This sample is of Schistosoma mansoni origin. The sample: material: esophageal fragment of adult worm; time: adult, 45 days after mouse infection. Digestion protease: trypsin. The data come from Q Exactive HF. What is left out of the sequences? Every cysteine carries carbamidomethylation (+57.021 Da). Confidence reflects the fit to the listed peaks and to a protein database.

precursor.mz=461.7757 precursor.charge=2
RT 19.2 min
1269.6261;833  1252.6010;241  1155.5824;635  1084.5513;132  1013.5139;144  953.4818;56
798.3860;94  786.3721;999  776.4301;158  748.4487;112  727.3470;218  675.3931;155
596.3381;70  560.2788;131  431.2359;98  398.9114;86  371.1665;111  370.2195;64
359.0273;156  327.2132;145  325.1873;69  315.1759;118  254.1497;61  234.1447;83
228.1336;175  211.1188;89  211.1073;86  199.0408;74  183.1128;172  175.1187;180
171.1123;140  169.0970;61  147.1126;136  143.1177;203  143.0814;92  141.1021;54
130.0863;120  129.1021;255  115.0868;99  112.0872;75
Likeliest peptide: GIRPPPGTK 99%
PTMs: none
Formula: C41H71N13O11
Calculated mass: 921.5396 Da
Matched intensity: 19%
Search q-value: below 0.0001
Precursor neutral mass: 921.537 Da
Peak identities: Imm-R-17 112.09 | y1-18 129.10 | y1-17 130.09 | a2 143.12 | y1 147.11 | b2 171.11 | b3 327.21 | y6 596.34 | b7 675.39
Probably mixed in: INAAARPEEQQR [z=3] - y1 175.12 | b2 228.13 | y3 431.24 | y4 560.28 | y6 786.37 | y8 1013.51 | y9 1084.55 | y10 1155.58 | y11 1269.63